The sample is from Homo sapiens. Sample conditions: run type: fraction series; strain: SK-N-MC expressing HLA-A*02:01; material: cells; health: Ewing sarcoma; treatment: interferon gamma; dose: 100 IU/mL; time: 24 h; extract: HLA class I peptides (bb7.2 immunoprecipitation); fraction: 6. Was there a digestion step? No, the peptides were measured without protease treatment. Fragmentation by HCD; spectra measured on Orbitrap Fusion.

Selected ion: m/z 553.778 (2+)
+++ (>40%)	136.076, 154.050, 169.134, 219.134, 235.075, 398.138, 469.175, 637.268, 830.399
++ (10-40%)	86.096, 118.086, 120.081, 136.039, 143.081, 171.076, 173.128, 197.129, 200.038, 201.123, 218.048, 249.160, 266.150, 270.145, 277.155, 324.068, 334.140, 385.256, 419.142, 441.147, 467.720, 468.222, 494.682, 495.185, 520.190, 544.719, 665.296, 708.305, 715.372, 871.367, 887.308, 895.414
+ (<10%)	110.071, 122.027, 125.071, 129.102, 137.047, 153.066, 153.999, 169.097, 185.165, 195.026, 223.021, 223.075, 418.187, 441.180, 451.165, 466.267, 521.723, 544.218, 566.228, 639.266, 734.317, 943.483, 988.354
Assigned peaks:
- immonium L/I, 86.096
- immonium Y, 136.076
- a2, 249.160
- b2, 277.155
- y3, 385.256
- y6, 715.372
- y7, 830.399
- y8, 943.483
Call: YLDSNEPRL
ID confidence: 99%
Chemical formula: C48H75N13O17 | Calculated mass: 1105.5404 Da | Explained intensity: 17% | Backbone bonds with an ion: 4 of 8 | Neutral mass: 1105.541 Da